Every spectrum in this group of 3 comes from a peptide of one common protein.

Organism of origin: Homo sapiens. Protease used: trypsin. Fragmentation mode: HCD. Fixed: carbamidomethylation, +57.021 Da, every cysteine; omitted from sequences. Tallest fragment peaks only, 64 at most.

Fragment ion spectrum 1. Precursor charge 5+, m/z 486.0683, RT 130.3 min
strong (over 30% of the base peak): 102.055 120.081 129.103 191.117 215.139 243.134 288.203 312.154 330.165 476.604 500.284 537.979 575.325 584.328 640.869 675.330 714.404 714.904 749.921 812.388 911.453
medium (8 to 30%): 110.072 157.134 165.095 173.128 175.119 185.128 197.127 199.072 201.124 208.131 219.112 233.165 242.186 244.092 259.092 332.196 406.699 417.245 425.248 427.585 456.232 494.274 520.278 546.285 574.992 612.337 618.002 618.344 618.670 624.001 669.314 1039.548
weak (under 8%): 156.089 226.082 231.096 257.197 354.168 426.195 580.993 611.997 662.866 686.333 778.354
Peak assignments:
m/z 175.119: y1
m/z 288.203: y2
m/z 417.245: y3
m/z 546.285: y4
m/z 675.330: y5
m/z 812.388: y6
m/z 406.699: y6++
m/z 911.453: y7
m/z 456.232: y7++
m/z 1039.548: y8
m/z 520.278: y8++
m/z 584.328: y9++
m/z 640.869: y10++
m/z 427.585: y10+++
m/z 714.404: y11++
m/z 476.604: y11+++
m/z 749.921: y12++
m/z 500.284: y12+++
m/z 537.979: y13+++
m/z 580.993: y14+++
m/z 624.001: y15+++
m/z 243.134: b2
m/z 330.165: b3
m/z 686.333: b6
m/z 575.325: y9-H2O++
m/z 312.154: b3-H2O
m/z 669.314: b6-NH3
m/z 215.139: a2
m/z 157.134: internal IA-CO
m/z 173.128: internal SL-CO
m/z 185.128: internal IA
m/z 191.117: internal AF-CO
m/z 201.124: internal SL
m/z 219.112: internal AF
m/z 226.082: internal NE-H2O
m/z 231.096: internal EE-CO
m/z 242.186: internal LK
m/z 244.092: internal NE
m/z 257.197: internal KK
m/z 259.092: internal EE
m/z 332.196: internal IAF
m/z 494.274: internal KVHE
m/z 102.055: imm(E)
m/z 110.072: imm(H)
m/z 120.081: imm(F)
m/z 714.904: y11++ iso1
Peptide call: IESLNEEIAFLKKVHEEEIR
Chance of being right: 99%

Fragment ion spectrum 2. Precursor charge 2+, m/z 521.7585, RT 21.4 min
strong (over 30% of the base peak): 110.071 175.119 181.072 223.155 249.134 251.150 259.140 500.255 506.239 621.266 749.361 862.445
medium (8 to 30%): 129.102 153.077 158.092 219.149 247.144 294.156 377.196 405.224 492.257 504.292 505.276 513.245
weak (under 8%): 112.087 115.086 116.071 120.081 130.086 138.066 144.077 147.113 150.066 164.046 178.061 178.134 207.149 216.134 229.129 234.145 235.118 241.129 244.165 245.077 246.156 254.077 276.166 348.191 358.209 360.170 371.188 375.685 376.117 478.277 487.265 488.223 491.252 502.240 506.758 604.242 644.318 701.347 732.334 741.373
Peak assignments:
m/z 175.119: y1
m/z 246.156: y2
m/z 377.196: y3
m/z 506.239: y4
m/z 621.266: y5
m/z 749.361: y6
m/z 862.445: y7
m/z 181.072: b1
m/z 294.156: b2
m/z 158.092: y1-NH3
m/z 229.129: y2-NH3
m/z 360.170: y3-NH3
m/z 488.223: y4-H2O
m/z 604.242: y5-NH3
m/z 732.334: y6-NH3
m/z 405.224: b3-NH3
m/z 153.077: a1
m/z 513.245: parent-NH3++
m/z 245.077: internal DE
m/z 376.117: internal DEM
m/z 110.071: imm(H)
m/z 112.087: imm(R-NH3)
Peptide call: [Carbamyl]-HLKDEMAR
Chance of being right: 99%

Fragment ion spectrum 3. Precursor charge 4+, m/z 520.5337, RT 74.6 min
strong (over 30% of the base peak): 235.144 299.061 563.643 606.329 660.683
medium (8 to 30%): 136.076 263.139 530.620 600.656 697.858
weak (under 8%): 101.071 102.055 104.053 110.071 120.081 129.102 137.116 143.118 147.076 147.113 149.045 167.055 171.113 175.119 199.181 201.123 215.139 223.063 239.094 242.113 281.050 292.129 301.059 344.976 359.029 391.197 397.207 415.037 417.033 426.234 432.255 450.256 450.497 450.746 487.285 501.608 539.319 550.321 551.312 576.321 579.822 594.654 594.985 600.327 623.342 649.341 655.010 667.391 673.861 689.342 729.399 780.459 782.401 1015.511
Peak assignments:
m/z 175.119: y1
m/z 487.285: y10++
m/z 551.312: y12++
m/z 579.822: y13++
m/z 623.342: y14++
m/z 673.861: y15++
m/z 501.608: y16+++
m/z 530.620: y17+++
m/z 563.643: y18+++
m/z 606.329: y19+++
m/z 660.683: y20+++
m/z 263.139: b2
m/z 391.197: b3
m/z 729.399: y7-NH3
m/z 450.256: y9-NH3++
m/z 235.144: a2
m/z 143.118: internal GL-CO
m/z 171.113: internal GL
m/z 201.123: internal SL
m/z 292.129: internal YQ
m/z 101.071: imm(Q)
m/z 136.076: imm(Y)
Peptide call: VYQVSRTSGGAGGLGSLRASR
Chance of being right: 99%

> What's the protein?
Desmin (DES, P17661).

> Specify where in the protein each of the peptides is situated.
VYQVSRTSGGAGGLGSLRASR (53-73), IESLNEEIAFLKKVHEEEIR (229-248), HLKDEMAR (376-383).

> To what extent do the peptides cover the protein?
The coverage comes to 49 of 470 residues, or 10%.